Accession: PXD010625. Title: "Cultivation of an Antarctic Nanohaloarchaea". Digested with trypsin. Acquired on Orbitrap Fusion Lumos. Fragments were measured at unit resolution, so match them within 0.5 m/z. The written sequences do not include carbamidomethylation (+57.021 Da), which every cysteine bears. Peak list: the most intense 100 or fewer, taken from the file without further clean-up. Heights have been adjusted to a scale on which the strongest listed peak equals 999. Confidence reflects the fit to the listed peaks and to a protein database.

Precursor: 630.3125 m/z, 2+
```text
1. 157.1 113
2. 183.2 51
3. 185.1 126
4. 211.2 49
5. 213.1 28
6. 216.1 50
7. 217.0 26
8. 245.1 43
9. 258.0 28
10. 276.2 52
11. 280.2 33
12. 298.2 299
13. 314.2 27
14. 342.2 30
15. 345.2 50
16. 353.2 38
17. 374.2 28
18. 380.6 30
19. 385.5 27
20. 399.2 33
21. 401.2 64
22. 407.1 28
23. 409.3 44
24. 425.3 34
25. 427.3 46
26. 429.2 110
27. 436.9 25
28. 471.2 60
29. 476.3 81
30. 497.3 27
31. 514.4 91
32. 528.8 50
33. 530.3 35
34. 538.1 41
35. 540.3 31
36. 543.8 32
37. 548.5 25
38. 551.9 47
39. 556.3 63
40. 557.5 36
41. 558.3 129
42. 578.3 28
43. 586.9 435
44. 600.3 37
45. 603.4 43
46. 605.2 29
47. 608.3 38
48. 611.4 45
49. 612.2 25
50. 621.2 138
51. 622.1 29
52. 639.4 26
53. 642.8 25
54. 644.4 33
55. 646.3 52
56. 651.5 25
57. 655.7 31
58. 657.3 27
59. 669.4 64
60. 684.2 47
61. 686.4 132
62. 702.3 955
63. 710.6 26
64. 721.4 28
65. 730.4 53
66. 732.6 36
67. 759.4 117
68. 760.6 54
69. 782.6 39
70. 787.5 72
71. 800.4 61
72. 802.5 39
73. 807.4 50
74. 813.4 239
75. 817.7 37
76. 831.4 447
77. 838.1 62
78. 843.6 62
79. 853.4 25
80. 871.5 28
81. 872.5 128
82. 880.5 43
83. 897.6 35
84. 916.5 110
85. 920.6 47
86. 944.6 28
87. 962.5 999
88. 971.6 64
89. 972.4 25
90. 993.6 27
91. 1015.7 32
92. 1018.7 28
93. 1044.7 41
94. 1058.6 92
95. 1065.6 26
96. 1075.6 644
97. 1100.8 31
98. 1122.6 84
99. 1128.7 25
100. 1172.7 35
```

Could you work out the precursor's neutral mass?
Take the m/z, subtract 1.00728, multiply what remains by 2, and you get 1258.610 Da.

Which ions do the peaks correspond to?
  962.5 y8+
  702.3 y6+
  1075.6 y9+
  831.4 y7+
  586.9 y10++
  298.2 b3+
  813.4 y7-H2O+
  621.2 p-H2O++
  558.3 b5+
  185.1 b2+
  157.1 a2+
  429.2 b4+
  1058.6 y9-NH3+
  476.3 y4+
  401.2 a4+
  276.2 y2+
  280.2 b3-H2O+
  540.3 b5-H2O+
  871.5 b8+
  853.4 b8-H2O+

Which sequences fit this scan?
SPLMEPESIEK, very high

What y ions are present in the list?
y2, y4, y6, y7, y8, y9 and y10.

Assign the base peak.
The annotation at m/z 962.5 is y8+, which stands for the last 8 residues (MEPESIEK), charge 1+.

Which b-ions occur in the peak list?
b2, b3, b4, b5 and b8.